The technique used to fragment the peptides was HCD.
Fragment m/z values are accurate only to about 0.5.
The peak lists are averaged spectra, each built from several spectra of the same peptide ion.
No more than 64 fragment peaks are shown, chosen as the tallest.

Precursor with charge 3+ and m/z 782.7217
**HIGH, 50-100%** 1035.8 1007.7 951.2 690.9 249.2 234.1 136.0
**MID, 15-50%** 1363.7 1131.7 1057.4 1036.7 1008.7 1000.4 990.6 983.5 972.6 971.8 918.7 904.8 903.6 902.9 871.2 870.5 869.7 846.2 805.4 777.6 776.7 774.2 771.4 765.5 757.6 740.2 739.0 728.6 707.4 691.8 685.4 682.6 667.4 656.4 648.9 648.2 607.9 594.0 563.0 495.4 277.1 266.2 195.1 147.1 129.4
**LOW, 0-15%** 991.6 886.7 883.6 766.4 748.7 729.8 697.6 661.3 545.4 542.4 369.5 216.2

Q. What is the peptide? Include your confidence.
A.
1. YIAGHNDVIGGC[+57.0215]VSGRDELVSK (99%)

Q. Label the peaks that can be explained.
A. 690.9 -> y20^3 | 1035.8 -> y20^2 | 1007.7 -> b19^2 | 234.1 -> y2 | 249.2 -> a2 | 951.2 -> b18^2 | 136.0 -> Imm-Y | 648.2 -> y18^3 | 902.9 -> y17^2 | 1057.4 -> b20^2 | 971.8 -> y18^2 | 739.0 -> y14^2 | 1000.4 -> y19^2 | 277.1 -> b2 | 846.2 -> y16^2 | 667.4 -> y19^3 | 682.6 -> y13^2 | 990.6 -> y9 | 983.5 -> b9 | 1363.7 -> y13 | 147.1 -> y1 | 656.4 -> b6 | 870.5 -> b8 | 776.7 -> p-H2O^3 | 771.4 -> b7 | 991.6 -> y9 isotope | 886.7 -> b17^2 | 545.4 -> y10^2 | 542.4 -> b5 | 216.2 -> y2-H2O

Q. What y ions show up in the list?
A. y1, y2, y9, y10, y13, y14, y16, y17, y18, y19 and y20.

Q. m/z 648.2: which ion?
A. m/z 648.2 is y18^3: the last 18 residues (HNDVIGGCVSGRDELVSK), charge 3+.